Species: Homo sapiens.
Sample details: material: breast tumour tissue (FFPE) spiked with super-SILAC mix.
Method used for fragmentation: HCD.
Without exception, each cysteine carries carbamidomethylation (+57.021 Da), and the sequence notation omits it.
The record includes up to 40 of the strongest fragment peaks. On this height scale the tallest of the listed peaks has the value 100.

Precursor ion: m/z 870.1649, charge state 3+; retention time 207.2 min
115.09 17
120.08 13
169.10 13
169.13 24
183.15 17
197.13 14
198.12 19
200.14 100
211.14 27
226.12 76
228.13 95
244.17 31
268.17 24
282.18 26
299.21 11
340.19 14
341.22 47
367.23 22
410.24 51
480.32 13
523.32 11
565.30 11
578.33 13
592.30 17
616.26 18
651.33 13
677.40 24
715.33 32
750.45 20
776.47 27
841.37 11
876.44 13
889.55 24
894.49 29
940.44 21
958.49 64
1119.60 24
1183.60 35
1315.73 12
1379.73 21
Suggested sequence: NILPLAQPAVVLPVPQPEIM(ox)EVPK
Match confidence: strong, 90%
Modifications: oxidation on M20
Elemental formula: C121H202N28O33S
Explained intensity: 66%
Backbone bonds with an ion: 7 of 23
Order taken from the database: N1-I2, P4-Q7, P8-L12, P13-V14, P15-Q16, P17-V22, P23-K24
Explained peaks:
115.09 17 none
120.08 13 none
169.10 13 none
169.13 24 none
183.15 17 none
197.13 14 none
198.12 19 none
200.14 100 a2
211.14 27 none
226.12 76 none
228.13 95 b2
244.17 31 y2
268.17 24 int. PAV
282.18 26 int. PLA
299.21 11 none
340.19 14 int. PEI
341.22 47 b3
367.23 22 int. PAVV
410.24 51 int. PLAQ
480.32 13 int. PAVVL
523.32 11 none
565.30 11 int. PQPEI
578.33 13 int. PLAQPA
592.30 17 y10++
616.26 18 int. PEIM(ox)E
651.33 13 none
677.40 24 none
715.33 32 int. PEIM(ox)EV
750.45 20 b7
776.47 27 none
841.37 11 none
876.44 13 none
889.55 24 none
894.49 29 y8-CH4SO
940.44 21 none
958.49 64 y8
1119.60 24 y10-CH4SO
1183.60 35 y10
1315.73 12 y12-CH4SO
1379.73 21 y12